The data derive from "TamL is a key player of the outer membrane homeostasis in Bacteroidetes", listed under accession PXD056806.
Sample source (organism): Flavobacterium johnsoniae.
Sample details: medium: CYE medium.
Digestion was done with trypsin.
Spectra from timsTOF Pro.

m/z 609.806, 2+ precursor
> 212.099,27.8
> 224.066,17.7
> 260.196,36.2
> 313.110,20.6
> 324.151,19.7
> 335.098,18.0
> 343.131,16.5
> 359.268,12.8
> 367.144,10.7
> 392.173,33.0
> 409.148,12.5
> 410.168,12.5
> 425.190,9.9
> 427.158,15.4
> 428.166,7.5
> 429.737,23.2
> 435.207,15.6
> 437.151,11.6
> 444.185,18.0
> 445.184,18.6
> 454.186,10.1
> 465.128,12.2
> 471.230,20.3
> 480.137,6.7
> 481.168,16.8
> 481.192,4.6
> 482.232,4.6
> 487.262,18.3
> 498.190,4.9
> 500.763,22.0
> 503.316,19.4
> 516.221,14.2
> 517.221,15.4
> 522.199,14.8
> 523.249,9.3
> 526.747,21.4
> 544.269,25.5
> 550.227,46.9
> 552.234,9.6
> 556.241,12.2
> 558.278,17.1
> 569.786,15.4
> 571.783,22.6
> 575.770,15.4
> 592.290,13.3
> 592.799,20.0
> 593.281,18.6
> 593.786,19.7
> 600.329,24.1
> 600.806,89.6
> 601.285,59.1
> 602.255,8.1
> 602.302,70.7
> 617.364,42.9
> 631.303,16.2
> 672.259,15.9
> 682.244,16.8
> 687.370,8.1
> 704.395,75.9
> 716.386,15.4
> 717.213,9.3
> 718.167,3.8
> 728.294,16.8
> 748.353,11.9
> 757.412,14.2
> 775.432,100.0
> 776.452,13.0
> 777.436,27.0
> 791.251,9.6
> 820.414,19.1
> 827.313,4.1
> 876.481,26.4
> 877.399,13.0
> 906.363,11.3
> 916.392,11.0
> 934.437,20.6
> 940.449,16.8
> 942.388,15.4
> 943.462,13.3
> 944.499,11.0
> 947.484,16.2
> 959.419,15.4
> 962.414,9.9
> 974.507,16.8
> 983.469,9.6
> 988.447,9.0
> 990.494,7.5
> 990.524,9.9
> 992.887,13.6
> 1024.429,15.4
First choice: GGNNTASNSGVLK, probability 99%
PTMs: none
Elemental formula: C48H83N17O20
Calculated monoisotopic mass: 1217.6000 Da
Bonds covered: 8 of 12
Protein: T9SS C-terminal target domain-containing protein (SAMN05444388_104392, A0A1M5N246)
Peak annotations: y2 at 260.196; y3 at 359.268; y5 at 503.316; y6 at 617.364; y7 at 704.395; y8 at 775.432; y9 at 876.481; y10 at 990.524; b5 at 444.185; b7 at 602.255; b11 at 959.419; y7-17 at 687.370; y9-18^2 at 429.737; y11-17^2 at 544.269; b5-17 at 427.158; b6-17 at 498.190; b11-17 at 942.388; p-18^2 at 600.806